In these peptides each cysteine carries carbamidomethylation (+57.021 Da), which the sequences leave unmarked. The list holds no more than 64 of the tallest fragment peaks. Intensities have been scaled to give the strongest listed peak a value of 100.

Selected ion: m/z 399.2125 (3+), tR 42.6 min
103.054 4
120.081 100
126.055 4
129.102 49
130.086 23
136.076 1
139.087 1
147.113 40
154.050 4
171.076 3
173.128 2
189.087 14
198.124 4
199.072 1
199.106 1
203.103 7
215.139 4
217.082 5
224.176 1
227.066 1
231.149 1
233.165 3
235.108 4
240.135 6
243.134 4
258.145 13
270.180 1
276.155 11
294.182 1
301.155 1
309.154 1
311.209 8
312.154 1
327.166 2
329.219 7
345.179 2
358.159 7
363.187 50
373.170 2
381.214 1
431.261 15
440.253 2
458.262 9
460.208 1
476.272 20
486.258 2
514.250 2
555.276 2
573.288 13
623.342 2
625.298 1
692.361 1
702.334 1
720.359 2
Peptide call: (+42.01)-DSIKSFSELK
P(correct): 90%
Alternative assignments: (+42.01)-DSIKSFSLEK [10%]
Two adjacent residues could be the other way round.
Modified residues: acetylation on the N-terminus
Monoisotopic mass: 1194.6132 Da
Share of listed intensity explained: 64%
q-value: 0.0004
Precursor neutral mass: 1194.616 Da
Order not fixed by the main ion series: D1-I3, S7-L9
Fragment ions under the best match:
m/z 147.113: y1
m/z 476.272: y4
m/z 623.342: y5
m/z 358.159: b3
m/z 486.258: b4
m/z 573.288: b5
m/z 720.359: b6
m/z 129.102: y1-H2O
m/z 130.086: y1-NH3
m/z 458.262: y4-H2O
m/z 692.361: y6-H2O
m/z 227.066: b2-H2O
m/z 555.276: b5-H2O
m/z 460.208: b8-NH3²⁺
m/z 217.082: a2
m/z 215.139: internal EL-CO
m/z 235.108: internal SF
m/z 243.134: internal EL
m/z 311.209: internal SIK-H2O
m/z 329.219: internal SIK
m/z 120.081: immonium F

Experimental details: The sample was digested using trypsin. Acquisition was done on Q Exactive.